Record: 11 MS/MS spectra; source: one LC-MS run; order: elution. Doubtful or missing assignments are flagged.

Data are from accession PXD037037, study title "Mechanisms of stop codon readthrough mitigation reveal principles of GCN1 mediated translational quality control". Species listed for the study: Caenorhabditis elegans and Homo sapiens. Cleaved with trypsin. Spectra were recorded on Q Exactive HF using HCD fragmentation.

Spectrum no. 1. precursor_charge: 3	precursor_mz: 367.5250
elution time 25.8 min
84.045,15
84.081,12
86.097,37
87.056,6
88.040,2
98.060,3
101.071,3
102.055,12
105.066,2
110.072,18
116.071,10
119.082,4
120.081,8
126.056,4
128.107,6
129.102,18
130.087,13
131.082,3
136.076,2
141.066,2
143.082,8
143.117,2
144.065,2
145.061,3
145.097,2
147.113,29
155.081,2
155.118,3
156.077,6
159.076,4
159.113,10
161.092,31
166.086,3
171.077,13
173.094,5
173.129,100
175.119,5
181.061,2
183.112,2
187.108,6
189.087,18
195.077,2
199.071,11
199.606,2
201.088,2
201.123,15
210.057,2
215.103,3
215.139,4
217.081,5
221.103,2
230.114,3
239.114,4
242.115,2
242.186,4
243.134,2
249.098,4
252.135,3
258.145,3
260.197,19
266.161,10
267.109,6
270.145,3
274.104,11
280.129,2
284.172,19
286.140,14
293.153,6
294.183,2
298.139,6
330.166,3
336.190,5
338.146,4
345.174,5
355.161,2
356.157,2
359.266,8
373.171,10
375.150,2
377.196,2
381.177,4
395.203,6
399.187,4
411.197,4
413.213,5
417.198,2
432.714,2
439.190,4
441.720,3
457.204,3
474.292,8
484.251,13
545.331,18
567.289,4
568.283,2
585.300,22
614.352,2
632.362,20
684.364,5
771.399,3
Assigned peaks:
84.045	immonium E-H2O
84.081	immonium K-NH3
86.097	immonium L/I
102.055	immonium E
110.072	immonium H
129.102	y1-H2O
130.087	y1-NH3
147.113	y1
173.129	a2
183.112	b2-H2O
201.123	b2
266.161	y2-H2O
284.172	y2
293.153	y5^2+
330.166	b3
338.146	internal AEH
377.196	y7-H2O^2+
395.203	y3-H2O
399.187	b4-H2O
413.213	y3
417.198	b4
439.190	internal TAEH
441.720	y8-H2O^2+
484.251	y4
567.289	y5-H2O
585.300	y5
684.364	y6
771.399	y7
Plausible peptides:
1. SIESVTAEHK (prob. 0.99)
Mass error: +2.0 ppm
Backbone bonds with an ion: 8 of 9

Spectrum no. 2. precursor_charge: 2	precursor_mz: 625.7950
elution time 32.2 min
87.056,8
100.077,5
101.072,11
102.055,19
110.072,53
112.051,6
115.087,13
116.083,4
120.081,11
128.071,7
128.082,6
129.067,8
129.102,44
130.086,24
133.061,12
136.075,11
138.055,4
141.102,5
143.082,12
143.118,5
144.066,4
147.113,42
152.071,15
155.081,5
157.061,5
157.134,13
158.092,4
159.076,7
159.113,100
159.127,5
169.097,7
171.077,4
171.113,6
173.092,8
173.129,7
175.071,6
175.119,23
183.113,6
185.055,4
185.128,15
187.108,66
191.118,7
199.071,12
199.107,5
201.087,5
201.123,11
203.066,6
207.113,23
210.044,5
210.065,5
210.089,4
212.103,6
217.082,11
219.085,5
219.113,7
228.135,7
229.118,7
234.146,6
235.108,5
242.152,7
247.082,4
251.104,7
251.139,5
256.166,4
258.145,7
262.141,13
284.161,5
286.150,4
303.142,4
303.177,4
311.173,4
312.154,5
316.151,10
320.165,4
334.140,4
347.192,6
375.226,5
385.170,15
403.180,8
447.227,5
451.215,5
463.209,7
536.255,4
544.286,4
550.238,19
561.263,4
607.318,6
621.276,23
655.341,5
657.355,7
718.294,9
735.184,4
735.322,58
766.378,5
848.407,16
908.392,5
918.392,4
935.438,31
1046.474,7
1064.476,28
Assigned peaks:
87.056	immonium N
101.072	immonium Q
102.055	immonium E
158.092	y1-NH3
159.113	a2
169.097	b2-H2O
175.119	y1
187.108	b2
286.150	y2-NH3
303.177	y2
316.151	b3
385.170	b4-H2O
403.180	b4
463.209	y3
550.238	y4
621.276	y5
718.294	y6-NH3
735.322	y6
848.407	y7
935.438	y8
1046.474	y9-H2O
1064.476	y9
Plausible peptides:
1. SVESINASC[+57.0215]QR (prob. 0.99)
Mass error: +2.7 ppm
Backbone bonds with an ion: 9 of 10

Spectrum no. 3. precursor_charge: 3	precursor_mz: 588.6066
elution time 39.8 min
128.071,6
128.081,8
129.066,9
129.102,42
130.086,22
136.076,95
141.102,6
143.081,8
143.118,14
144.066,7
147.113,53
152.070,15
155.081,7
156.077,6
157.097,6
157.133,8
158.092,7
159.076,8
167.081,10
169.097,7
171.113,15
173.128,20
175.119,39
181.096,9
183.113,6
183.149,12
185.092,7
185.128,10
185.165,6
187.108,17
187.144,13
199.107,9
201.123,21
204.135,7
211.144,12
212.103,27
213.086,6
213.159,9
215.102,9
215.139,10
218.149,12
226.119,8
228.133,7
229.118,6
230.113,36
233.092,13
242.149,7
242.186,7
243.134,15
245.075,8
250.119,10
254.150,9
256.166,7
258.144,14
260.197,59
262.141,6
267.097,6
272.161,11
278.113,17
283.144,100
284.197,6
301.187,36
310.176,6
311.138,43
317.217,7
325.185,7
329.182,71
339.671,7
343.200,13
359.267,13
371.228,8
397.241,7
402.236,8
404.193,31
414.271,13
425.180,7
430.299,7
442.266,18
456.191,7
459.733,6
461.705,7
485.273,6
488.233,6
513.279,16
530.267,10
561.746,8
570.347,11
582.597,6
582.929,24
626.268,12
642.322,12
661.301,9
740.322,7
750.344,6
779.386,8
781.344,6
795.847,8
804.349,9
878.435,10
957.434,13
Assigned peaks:
158.092	y1-NH3
175.119	y1
339.671	y5^2+
404.193	y6^2+
456.191	y11^3+
461.705	y7^2+
513.279	b4
530.267	y4-NH3
561.746	y9^2+
582.597	precursor-H2O^3+
582.929	precursor-NH3^3+
626.268	y10^2+
642.322	b5
740.322	y12^2+
795.847	y13-NH3^2+
804.349	y13^2+
957.434	b8
Plausible peptides:
1. RQLDEAEDEMSRER (prob. 0.99)
Mass error: +4.3 ppm
Backbone bonds with an ion: 9 of 13

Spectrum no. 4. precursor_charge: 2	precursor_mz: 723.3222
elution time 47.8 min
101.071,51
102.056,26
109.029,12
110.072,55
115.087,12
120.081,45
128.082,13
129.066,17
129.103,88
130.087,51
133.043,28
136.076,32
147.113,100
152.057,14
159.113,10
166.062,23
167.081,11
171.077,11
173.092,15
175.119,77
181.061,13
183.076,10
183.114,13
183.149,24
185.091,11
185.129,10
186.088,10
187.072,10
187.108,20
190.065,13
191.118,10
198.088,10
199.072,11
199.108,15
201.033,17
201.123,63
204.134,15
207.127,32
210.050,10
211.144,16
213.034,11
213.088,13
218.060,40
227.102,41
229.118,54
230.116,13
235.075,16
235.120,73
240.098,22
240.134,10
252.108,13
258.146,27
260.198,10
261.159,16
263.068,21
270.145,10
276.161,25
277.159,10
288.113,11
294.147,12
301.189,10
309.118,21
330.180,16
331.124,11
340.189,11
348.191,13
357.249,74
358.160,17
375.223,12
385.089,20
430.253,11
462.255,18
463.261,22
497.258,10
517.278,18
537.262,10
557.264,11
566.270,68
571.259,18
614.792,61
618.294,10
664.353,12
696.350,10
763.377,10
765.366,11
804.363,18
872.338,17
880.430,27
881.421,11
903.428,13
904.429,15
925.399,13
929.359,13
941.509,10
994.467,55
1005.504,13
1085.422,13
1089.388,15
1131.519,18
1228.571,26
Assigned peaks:
102.056	immonium E
110.072	immonium H
120.081	immonium F
129.103	y1-H2O
130.087	y1-NH3
133.043	immonium C(cam)
147.113	y1
190.065	a2
218.060	b2
260.198	y2
331.124	internal NSE
357.249	y3
517.278	y4
557.264	y9-H2O^2+
566.270	y9^2+
614.792	y10^2+
664.353	y5
880.430	y7
929.359	b8
994.467	y8
1089.388	b9
1131.519	y9
1228.571	y10
Plausible peptides:
1. GC[+57.0215]PHNSEFC[+57.0215]PLK (prob. 0.99)
Mass error: +4.9 ppm
Backbone bonds with an ion: 9 of 11

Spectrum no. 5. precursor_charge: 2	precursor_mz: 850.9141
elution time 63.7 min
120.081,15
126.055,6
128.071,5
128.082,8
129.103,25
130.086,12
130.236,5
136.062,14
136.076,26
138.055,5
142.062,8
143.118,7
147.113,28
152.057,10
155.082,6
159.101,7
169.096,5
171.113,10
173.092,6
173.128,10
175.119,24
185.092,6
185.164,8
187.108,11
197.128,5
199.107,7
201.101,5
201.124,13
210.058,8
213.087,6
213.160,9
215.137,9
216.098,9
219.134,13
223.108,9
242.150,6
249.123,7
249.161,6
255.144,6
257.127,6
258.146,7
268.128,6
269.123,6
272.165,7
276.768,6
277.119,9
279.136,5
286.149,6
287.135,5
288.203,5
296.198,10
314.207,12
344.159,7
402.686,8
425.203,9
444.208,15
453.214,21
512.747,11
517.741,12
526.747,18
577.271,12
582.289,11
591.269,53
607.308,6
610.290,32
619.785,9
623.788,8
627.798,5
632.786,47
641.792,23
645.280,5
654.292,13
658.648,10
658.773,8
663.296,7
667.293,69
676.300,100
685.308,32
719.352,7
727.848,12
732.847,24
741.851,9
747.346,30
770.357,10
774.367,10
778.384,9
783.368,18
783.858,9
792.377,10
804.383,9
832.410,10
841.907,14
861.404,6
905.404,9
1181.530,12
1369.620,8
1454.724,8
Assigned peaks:
120.081	immonium F
197.128	internal LT-H2O
201.124	y2-H2O
215.137	internal LT
219.134	y2
249.123	internal TF
277.119	internal FE
314.207	y3-H2O
402.686	b7^2+
444.208	b8-H2O^2+
453.214	b8^2+
517.741	b9-H2O^2+
526.747	b9^2+
591.269	b10^2+
610.290	b5
632.786	b11-H2O^2+
641.792	b11^2+
676.300	b12-H2O^2+
685.308	b12^2+
719.352	a6
732.847	b13-H2O^2+
741.851	b13^2+
747.346	b6
783.368	b14-H2O^2+
783.858	b14-NH3^2+
792.377	b14^2+
804.383	b7
841.907	precursor-H2O^2+
905.404	b8
1181.530	b10
1369.620	b12
Plausible peptides:
1. RVGC[+57.0215]HHGTFETSLTV (prob. 0.99)
Mass error: +2.1 ppm
Backbone bonds with an ion: 10 of 14

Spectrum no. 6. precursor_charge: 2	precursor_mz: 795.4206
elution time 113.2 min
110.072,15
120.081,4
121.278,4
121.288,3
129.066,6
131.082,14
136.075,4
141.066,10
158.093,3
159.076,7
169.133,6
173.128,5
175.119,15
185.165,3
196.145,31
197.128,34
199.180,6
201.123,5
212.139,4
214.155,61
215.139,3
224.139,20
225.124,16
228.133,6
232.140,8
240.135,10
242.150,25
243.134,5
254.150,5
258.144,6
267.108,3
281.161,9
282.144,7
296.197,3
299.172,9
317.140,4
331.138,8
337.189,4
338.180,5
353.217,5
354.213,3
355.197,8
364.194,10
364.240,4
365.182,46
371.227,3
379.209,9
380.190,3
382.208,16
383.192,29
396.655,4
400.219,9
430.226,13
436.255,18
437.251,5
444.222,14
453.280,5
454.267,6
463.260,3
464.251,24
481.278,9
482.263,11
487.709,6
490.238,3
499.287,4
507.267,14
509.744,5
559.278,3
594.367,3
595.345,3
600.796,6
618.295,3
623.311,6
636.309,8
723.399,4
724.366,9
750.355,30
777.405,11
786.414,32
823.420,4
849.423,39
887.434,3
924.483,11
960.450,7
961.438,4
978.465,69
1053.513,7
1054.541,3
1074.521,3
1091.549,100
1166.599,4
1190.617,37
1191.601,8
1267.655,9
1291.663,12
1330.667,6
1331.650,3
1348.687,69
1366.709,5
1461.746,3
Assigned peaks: nothing assigned
Plausible peptides: no confident match

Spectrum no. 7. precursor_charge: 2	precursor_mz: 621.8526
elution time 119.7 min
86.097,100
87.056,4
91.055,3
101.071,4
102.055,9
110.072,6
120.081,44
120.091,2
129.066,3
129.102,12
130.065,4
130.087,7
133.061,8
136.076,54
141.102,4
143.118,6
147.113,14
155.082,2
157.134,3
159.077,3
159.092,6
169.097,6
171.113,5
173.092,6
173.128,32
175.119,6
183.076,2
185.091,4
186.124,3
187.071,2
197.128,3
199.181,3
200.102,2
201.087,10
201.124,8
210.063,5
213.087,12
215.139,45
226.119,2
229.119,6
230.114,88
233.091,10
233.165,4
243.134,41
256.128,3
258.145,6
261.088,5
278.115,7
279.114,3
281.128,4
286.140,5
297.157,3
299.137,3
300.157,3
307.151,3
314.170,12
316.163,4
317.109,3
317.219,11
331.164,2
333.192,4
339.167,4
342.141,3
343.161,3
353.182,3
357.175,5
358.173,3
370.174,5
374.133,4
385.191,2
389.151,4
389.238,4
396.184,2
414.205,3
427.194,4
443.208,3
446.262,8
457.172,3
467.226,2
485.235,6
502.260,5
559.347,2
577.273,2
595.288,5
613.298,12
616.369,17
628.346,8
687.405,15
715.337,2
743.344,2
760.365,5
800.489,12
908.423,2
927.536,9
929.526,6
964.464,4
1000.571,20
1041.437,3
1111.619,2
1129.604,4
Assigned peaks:
86.097	immonium L/I
102.055	immonium E
129.102	y1-H2O
130.087	y1-NH3
147.113	y1
215.139	a2
243.134	b2
300.157	internal GLE
314.170	b3
317.219	y3
357.175	internal GLEG
446.262	y4
559.347	y5
616.369	y6
687.405	y7
800.489	y8
929.526	y9
1000.571	y10
1129.604	y11
Plausible peptides:
1. LEAELAGLEGLK (prob. 0.99)
Mass error: +3.2 ppm
Backbone bonds with an ion: 10 of 11

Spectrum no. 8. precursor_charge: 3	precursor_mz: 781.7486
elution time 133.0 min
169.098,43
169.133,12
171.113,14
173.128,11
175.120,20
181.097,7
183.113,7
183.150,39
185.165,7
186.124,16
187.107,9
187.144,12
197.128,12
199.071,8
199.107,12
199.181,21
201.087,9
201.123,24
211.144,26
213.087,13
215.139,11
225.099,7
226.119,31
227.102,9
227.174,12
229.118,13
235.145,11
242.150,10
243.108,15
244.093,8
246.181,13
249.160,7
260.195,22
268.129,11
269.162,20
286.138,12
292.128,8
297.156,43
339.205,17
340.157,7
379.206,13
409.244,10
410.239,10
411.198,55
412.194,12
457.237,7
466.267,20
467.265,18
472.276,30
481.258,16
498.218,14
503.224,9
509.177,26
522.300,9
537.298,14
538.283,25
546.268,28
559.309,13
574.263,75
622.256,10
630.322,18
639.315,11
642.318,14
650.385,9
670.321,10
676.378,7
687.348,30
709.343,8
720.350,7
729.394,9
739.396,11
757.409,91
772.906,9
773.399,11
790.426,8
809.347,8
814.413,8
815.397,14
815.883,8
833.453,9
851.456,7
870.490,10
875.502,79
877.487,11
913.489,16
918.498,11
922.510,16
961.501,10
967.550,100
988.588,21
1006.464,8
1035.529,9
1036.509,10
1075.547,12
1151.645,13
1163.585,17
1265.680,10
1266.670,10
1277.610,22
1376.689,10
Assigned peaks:
260.195	y2
268.129	internal PTS-H2O
286.138	internal PTS
379.206	y7^2+
409.244	internal PLPT
472.276	y4
498.218	internal PTSPD
559.309	y5
639.315	b12^2+
676.378	internal PHSIIQ
739.396	y7-H2O
757.409	y7
809.347	b8
870.490	y8
967.550	y9
1035.529	b10
1163.585	b11
1277.610	b12
1376.689	b13
Plausible peptides:
1. SDPTSPHSIIQNVPLPTSPDLK (prob. 0.90)
Mass error: +5.2 ppm
Backbone bonds with an ion: 10 of 21

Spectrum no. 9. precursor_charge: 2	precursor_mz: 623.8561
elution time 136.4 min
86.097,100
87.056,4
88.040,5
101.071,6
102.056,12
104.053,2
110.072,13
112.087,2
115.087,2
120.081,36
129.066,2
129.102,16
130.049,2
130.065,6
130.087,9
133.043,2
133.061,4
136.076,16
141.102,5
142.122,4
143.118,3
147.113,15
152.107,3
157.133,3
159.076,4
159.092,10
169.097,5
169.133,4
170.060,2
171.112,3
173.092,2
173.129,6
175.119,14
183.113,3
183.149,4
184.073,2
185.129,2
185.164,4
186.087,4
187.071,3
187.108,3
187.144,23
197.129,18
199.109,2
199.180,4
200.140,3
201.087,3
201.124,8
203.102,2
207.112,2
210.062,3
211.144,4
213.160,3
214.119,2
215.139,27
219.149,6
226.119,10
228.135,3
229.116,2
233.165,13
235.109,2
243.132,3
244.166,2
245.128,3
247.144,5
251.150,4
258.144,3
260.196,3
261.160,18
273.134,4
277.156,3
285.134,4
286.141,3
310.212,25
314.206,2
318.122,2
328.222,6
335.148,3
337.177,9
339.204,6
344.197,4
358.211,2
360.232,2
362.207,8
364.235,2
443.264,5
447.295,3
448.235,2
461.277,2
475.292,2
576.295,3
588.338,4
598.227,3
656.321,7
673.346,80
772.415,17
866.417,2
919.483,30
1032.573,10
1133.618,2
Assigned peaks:
86.097	immonium L/I
101.071	immonium Q
112.087	immonium R-NH3
120.081	immonium F
133.043	immonium C(cam)
175.119	y1
187.144	a2
197.129	b2-H2O
215.139	b2
219.149	internal FV-CO
226.119	internal PQ
233.165	internal IF-CO
247.144	internal FV
261.160	internal IF
310.212	b3-H2O
318.122	y2-NH3
328.222	b3
335.148	y2
337.177	y5^2+
339.204	internal PQI
344.197	internal FVP
360.232	internal IFV
362.207	internal TIF
447.295	a4
448.235	y3
461.277	internal TIFV
475.292	b4
576.295	y4
656.321	y5-NH3
673.346	y5
772.415	y6
919.483	y7
1032.573	y8
1133.618	y9
Plausible peptides:
1. LTIFVPQIC[+57.0215]R (prob. 0.99)
Mass error: +5.8 ppm
Backbone bonds with an ion: 9 of 9

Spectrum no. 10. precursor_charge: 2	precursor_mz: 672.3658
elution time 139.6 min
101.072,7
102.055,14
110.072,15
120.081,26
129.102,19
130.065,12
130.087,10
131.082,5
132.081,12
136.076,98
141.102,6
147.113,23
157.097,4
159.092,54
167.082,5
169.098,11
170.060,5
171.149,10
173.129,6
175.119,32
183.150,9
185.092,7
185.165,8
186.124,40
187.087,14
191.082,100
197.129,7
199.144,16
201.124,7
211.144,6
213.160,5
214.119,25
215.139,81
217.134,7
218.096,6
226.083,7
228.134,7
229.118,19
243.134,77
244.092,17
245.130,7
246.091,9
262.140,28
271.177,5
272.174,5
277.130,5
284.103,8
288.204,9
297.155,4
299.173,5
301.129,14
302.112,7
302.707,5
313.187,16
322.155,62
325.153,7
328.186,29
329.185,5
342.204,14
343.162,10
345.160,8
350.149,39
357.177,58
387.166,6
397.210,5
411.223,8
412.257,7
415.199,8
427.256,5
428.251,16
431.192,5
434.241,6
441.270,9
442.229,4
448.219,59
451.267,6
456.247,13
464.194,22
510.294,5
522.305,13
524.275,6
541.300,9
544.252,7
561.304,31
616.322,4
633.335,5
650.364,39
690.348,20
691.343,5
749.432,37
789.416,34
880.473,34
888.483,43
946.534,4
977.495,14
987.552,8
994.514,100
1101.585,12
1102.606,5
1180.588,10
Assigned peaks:
102.055	immonium E
129.102	y1-H2O
130.087	y1-NH3
147.113	y1
159.092	immonium W
215.139	a2
243.134	b2
262.140	y2
313.187	internal NVV
325.153	internal ENV-H2O
328.186	internal VVE
329.185	a3
342.204	internal VEI
343.162	internal ENV
357.177	b3
412.257	internal NVVV
415.199	internal IWD
427.256	internal VVVE
428.251	a4
431.192	y3-NH3
441.270	internal VVEI
442.229	internal ENVV
448.219	y3
456.247	b4
561.304	y4
690.348	y5
789.416	y6
888.483	y7
987.552	y8
1101.585	y9
1180.588	b10-NH3
Plausible peptides:
1. LENVVVEIWDK (prob. 0.99)
Mass error: +2.8 ppm
Backbone bonds with an ion: 9 of 10
Likely interfering peptide: YWNMVQAYLR (2+), giving y1 175.119, y2 288.204, b2 350.149, y3 451.267, b3 464.194, y4 522.305, y5 650.364, y6 749.432, y7 880.473, y8 994.514

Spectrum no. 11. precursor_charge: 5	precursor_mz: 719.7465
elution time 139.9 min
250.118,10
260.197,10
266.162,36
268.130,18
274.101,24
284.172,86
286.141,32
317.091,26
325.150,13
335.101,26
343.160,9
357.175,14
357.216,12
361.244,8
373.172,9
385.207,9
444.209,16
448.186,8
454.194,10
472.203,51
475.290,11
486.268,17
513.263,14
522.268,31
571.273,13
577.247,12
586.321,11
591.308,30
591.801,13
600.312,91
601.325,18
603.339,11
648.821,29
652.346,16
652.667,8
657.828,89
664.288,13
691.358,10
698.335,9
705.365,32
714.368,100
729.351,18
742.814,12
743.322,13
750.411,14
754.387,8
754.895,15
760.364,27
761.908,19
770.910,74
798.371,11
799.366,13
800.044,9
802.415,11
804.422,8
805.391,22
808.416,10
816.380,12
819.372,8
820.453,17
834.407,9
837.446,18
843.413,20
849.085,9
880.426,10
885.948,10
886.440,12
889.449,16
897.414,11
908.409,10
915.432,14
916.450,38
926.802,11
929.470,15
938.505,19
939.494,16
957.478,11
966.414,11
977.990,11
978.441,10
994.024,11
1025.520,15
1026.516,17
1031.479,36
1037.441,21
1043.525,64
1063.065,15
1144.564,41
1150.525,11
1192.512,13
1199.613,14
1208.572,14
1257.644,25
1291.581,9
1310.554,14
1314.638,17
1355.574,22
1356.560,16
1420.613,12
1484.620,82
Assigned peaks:
266.162	y2-H2O
268.130	internal PTS-H2O
284.172	y2
286.141	internal PTS
317.091	b3-H2O
335.101	b3
343.160	internal PTSG
373.172	internal SGEV
385.207	internal IDGV
448.186	b4
472.203	internal PTSGE
513.263	y8-H2O^2+
522.268	y8^2+
571.273	internal PTSGEV
591.308	y10-H2O^2+
591.801	y10-NH3^2+
600.312	y10^2+
648.821	y11-H2O^2+
657.828	y11^2+
705.365	y12-H2O^2+
714.368	y12^2+
742.814	b12^2+
743.322	b12^2+ iso1
760.364	internal PVREYD
761.908	y13-H2O^2+
770.910	y13^2+
1025.520	y8-H2O
1026.516	y8-H2O iso1
1043.525	y8
1192.512	b10
1199.613	y10
1291.581	b11-CH4SO
1314.638	y11
1355.574	b11
1420.613	b12-CH4SO
1484.620	b12
Plausible peptides:
1. SSC[+57.0215]IAM[+15.9949]LEHFYEPTSGEVLIDGVPVREYDHK (prob. 0.90)
Mass error: +4.3 ppm
Backbone bonds with an ion: 11 of 30